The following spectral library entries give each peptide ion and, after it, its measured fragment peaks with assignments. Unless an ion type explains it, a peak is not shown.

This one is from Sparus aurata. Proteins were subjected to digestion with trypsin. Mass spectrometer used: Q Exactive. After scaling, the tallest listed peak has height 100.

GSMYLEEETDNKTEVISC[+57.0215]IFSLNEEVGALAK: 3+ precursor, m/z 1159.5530
BEGIN PEAKS
248.070 20.0 = int(SC[+57.0215])
258.091 13.1 = b3-H2O
274.121 7.7 = int(C[+57.0215]I)
276.101 8.0 = b3
331.234 14.4 = y3
361.155 9.8 = int(ISC[+57.0215])
402.270 10.7 = y4
411.170 8.8 = a4
439.163 12.2 = b4
459.292 49.6 = y5
552.247 10.8 = b5
558.361 26.3 = y6
663.285 6.4 = b6-H2O
687.403 15.0 = y7
814.341 14.7 = b14 2+
816.443 18.3 = y8
930.485 65.3 = y9
1043.575 33.4 = y10
1130.606 69.2 = y11
1260.650 8.9 = y12-NH3
1277.674 100.0 = y12
1390.752 16.8 = y13
1391.755 20.1 = y13 isotope
1550.794 14.5 = y14
1627.678 20.4 = b14
1637.819 23.0 = y15
1638.824 29.4 = y15 isotope
1726.748 27.2 = b15
1839.844 16.8 = b16
END PEAKS
Estimated confidence: high